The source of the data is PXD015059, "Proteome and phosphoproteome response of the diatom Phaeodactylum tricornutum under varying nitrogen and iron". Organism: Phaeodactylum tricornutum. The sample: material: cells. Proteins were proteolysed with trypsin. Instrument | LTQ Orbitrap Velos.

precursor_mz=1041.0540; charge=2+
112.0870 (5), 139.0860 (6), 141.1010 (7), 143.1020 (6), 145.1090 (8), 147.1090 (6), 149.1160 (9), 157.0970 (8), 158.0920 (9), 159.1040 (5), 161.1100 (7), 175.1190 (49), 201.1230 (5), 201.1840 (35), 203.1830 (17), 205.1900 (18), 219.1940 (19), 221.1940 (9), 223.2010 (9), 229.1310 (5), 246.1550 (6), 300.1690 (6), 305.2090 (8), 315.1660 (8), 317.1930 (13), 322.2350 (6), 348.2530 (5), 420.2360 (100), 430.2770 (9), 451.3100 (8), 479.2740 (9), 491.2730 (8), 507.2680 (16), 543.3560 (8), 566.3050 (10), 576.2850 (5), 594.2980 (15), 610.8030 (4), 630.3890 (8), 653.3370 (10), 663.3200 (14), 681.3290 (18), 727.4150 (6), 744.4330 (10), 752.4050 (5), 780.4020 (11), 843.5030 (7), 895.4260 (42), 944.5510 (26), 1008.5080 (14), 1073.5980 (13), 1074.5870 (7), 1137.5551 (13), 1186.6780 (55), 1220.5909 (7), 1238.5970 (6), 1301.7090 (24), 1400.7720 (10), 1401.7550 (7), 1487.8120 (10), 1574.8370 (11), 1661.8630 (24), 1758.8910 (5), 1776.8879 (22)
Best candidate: (+304.21)-DSSSVDLETVNSLIAAR
Chance of being right: 99%
Modifications: an iTRAQ 8-plex tag on the N-terminus; Monoisotopic mass: 2080.0955 Da; Explained intensity: 72%; Observed mass: 2080.093 Da; Order taken from the database: none
Marked peaks: 175.1190 y1, 246.1550 y2, 317.1930 y3, 430.2770 y4, 543.3560 y5, 630.3890 y6, 744.4330 y7, 843.5030 y8, 944.5510 y9, 1073.5980 y10, 1186.6780 y11, 1301.7090 y12, 1400.7720 y13, 1487.8120 y14, 1574.8370 y15, 1661.8630 y16, 420.2360 b1, 507.2680 b2, 594.2980 b3, 681.3290 b4, 780.4020 b5, 895.4260 b6, 1008.5080 b7, 1137.5551 b8, 1238.5970 b9, 158.0920 y1-NH3, 229.1310 y2-NH3, 300.1690 y3-NH3, 727.4150 y7-NH3, 576.2850 b3-H2O, 663.3200 b4-H2O, 1220.5909 b9-H2O, 479.2740 a2, 566.3050 a3, 653.3370 a4, 752.4050 a5, 201.1230 int TV, 315.1660 int TVN, 112.0870 immonium R-NH3, 305.2090 intact tag